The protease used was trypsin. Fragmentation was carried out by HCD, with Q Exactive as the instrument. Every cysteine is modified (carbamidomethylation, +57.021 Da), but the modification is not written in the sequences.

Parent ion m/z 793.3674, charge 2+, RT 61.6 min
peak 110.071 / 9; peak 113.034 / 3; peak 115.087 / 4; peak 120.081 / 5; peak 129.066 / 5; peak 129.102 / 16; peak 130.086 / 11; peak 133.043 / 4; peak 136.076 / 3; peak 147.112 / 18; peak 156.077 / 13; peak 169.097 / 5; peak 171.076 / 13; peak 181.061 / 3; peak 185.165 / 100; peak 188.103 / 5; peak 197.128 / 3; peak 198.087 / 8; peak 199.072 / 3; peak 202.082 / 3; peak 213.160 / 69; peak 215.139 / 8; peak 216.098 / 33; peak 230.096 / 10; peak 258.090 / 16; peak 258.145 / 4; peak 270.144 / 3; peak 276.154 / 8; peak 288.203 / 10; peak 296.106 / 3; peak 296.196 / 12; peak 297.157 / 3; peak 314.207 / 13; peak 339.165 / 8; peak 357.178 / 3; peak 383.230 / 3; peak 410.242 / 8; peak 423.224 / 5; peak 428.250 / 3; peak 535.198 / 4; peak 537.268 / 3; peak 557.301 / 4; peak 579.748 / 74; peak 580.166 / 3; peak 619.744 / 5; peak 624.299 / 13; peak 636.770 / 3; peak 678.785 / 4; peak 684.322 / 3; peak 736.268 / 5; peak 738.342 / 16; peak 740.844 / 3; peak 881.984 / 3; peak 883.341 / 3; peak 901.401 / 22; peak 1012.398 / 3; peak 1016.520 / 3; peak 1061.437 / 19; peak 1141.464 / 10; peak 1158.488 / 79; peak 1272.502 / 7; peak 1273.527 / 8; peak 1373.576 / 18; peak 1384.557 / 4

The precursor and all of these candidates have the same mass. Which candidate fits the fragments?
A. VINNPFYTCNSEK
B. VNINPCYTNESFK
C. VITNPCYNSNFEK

(C)
Matching b and y ions: 4 for A, 2 for B and 15 for C.

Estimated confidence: 0.99
Fragment matches: 147.11 = y1, 276.15 = y2, 423.22 = y3, 537.27 = y4, 624.30 = y5, 738.34 = y6, 901.40 = y7, 1061.44 = y8, 1158.49 = y9, 579.75 = y9²⁺, 636.77 = y10²⁺, 1373.58 = y11, 213.16 = b2, 314.21 = b3, 428.25 = b4, 129.10 = y1-H2O, 130.09 = y1-NH3, 258.15 = y2-H2O, 1141.46 = y9-NH3, 678.79 = y11-NH3²⁺, 296.20 = b3-H2O, 410.24 = b4-H2O, 185.17 = a2, 188.10 = internal-TN-CO, 197.13 = internal-IT-H2O, 198.09 = internal-TN-H2O, 202.08 = internal-NS, 215.14 = internal-IT, 216.10 = internal-TN, 230.10 = internal-PC-CO, 258.09 = internal-PC, 535.20 = internal-NPCY, 736.27 = internal-PCYNSN, 120.08 = Imm-F, 133.04 = Imm-C(cam), 136.08 = Imm-Y